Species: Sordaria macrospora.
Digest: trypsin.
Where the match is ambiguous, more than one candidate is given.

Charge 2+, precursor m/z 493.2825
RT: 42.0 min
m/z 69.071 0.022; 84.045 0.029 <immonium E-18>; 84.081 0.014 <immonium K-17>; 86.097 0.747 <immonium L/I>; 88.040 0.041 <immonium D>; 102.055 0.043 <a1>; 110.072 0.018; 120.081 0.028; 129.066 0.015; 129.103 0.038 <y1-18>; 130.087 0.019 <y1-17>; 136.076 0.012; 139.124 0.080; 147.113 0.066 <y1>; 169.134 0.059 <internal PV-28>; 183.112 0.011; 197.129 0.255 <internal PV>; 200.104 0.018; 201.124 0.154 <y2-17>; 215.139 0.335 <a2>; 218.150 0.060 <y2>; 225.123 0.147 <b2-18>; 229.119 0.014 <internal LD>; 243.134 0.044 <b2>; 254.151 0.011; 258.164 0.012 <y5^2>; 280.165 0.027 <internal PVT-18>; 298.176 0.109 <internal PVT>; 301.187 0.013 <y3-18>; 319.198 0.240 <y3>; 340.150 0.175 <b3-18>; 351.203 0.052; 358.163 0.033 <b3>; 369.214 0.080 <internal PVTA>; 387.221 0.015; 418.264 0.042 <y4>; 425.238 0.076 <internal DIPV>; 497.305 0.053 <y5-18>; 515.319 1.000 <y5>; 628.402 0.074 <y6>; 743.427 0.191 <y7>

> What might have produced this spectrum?
ELDIPVTAK
Reliability: high

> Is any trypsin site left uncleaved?
Count: 0.

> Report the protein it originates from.
tRNA-dihydrouridine(16/17) synthase [NAD(P)(+)] (SMACR_00151, A0A8S8ZJ44), residues 200 to 208.

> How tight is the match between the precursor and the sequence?
Taking 493.2819 as the calculated m/z, the error equals +1.3 ppm.